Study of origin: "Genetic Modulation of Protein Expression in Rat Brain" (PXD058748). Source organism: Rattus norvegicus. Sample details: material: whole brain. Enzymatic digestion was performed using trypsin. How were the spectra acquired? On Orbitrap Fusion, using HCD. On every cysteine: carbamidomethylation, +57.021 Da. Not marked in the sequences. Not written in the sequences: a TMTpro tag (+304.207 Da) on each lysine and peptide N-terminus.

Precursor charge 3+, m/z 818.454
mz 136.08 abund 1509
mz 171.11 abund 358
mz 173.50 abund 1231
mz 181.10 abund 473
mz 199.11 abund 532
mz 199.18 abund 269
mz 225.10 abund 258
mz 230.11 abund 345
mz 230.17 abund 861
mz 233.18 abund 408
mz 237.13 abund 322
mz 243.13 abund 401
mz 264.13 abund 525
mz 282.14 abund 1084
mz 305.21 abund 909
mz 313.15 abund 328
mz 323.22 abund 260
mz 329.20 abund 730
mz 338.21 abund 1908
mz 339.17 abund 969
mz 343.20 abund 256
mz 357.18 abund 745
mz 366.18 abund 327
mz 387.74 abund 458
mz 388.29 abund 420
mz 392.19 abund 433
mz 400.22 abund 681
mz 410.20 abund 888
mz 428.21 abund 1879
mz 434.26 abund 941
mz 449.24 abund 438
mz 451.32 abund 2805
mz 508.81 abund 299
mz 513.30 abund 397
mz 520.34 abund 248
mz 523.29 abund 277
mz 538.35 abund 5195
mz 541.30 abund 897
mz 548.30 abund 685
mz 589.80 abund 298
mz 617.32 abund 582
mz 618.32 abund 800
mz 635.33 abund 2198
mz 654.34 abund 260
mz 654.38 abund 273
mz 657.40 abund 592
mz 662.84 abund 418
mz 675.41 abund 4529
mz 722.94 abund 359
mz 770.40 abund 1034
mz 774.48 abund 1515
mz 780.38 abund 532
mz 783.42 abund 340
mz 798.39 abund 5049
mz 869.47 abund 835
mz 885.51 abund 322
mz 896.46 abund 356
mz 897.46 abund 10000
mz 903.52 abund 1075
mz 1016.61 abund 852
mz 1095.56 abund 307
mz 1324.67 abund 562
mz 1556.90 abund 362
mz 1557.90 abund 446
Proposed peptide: ENSYVPTTGAIIEVHSK
Chance of being right: 99%
Chemical formula: C97[13C]14H179N23[15N]4O34 | Calculated monoisotopic mass: 2452.3459 Da | Bond coverage: 13 of 16 | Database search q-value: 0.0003 | Source protein: Seipin (Bscl2, Q5FVJ6) | Species: Rattus norvegicus | Precursor neutral mass: 2452.340 Da
Peak identities:
136.08: immonium Y
171.11: internal PT-28
181.10: internal PT-18
199.11: internal PT
225.10: internal HS
230.11: internal TGA
237.13: internal VH
243.13: internal IE
305.21: intact tag
329.20: y3-18^2
338.21: y3^2
343.20: internal TGAI
357.18: internal PTTG
366.18: internal EVH
387.74: y4^2
428.21: internal PTTGA
434.26: b1
451.32: y1
508.81: y6^2
520.34: y2-18
538.35: y2
541.30: internal PTTGAI
548.30: b2
617.32: b3-18
635.33: b3
657.40: y3-18
675.41: y3
770.40: a4
774.48: y4
780.38: b4-18
798.39: b4
869.47: a5
885.51: y5-18
897.46: b5
903.52: y5
1016.61: y6
1095.56: b7
1324.67: b10
1556.90: y12
1557.90: y12 13C